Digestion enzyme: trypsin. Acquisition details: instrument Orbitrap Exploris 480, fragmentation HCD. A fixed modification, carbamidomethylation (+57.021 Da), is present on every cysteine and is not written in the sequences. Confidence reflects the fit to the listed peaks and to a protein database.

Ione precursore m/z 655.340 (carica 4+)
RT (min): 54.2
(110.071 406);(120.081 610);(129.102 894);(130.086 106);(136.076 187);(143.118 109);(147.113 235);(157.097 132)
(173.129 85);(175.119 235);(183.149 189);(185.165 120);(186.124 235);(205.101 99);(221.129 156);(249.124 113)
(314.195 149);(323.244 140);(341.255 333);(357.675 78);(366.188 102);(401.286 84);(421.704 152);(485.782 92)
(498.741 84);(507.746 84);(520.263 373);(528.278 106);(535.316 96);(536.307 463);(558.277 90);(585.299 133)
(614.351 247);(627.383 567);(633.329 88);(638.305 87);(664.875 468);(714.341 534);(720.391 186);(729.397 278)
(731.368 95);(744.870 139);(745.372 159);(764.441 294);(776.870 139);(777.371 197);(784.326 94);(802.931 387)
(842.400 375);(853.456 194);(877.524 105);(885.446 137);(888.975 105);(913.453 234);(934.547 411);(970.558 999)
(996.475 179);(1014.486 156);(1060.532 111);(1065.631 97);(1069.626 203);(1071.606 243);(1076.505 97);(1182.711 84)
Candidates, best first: {"IREEGEQATFETGVHGIHPELIR": 0.60, "IREEGEQATFETGVHGLHPEIIR": 0.35}
Measured neutral mass: 2617.331 Da
Annotation (first sequence):
internal GV-CO	129.102
immonium F	120.081
y5	627.383
b6	714.341
y12²⁺	664.875
y9²⁺	536.307
y8	934.547
immonium H	110.071
y14²⁺	802.931
b7	842.400
y6	764.441
y13²⁺	729.397
y11²⁺	614.351
y9	1071.606
y1	175.119
y15²⁺	853.456
y13-H2O²⁺	720.391
b18²⁺	996.475
b9	1014.486
internal TF-CO	221.129
b7²⁺	421.704
y5²⁺	314.195
b5	585.299
internal GV	157.097
internal TF	249.124
b4	528.278
y16²⁺	888.975
y7	877.524
y3	401.286
b9-H2O²⁺	498.741
b9²⁺	507.746
b6²⁺	357.675